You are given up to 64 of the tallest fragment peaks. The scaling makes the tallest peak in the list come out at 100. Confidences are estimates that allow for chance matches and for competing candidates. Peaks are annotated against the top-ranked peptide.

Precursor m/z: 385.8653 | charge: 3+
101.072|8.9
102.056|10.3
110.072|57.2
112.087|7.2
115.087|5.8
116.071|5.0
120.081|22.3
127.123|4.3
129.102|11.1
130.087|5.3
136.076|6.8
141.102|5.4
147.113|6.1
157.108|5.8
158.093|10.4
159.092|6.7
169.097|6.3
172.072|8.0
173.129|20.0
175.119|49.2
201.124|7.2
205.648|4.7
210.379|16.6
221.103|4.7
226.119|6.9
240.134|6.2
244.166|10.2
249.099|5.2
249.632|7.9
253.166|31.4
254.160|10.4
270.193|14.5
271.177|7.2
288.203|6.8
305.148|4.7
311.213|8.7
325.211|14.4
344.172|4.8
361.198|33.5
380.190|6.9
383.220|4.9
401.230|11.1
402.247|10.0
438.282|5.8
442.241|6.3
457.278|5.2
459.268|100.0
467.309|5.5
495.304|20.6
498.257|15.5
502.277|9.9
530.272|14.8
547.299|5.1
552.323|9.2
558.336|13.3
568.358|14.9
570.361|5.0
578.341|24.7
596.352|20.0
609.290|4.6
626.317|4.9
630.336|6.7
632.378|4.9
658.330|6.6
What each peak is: [(175.12, "y1"), (361.20, "y2"), (498.26, "y3"), (249.63, "y3^2"), (626.32, "y4"), (254.16, "b2"), (401.23, "b3"), (530.27, "b4"), (658.33, "b5"), (157.11, "y1-H2O"), (158.09, "y1-NH3"), (344.17, "y2-NH3"), (609.29, "y4-NH3"), (305.15, "y4-NH3^2"), (383.22, "b3-H2O"), (502.28, "a4"), (630.34, "a5"), (380.19, "prec-NH3^3"), (101.07, "imm(Q)"), (102.06, "imm(E)"), (110.07, "imm(H)"), (112.09, "imm(R-NH3)"), (120.08, "imm(F)"), (159.09, "imm(W)")]
Candidate sequences:
1. RPFEQHWR 0.99
Modifications: none
Formula: C53H74N18O12
Intensity explained: 40%
Bonds covered: 6 of 7
Neutral mass: 1154.574 Da
Likely also present: LRPAGTVGNIR/3 at m/z 385.23, with b2 270.19, y2 288.20, y3 402.25, b4 438.28, y4 459.27, b5 495.30, y5 558.34, b6 596.35

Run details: Source organism: Macrostomum lignano. Proteins were digested with trypsin. Mass spectrometer Q Exactive, fragmentation HCD.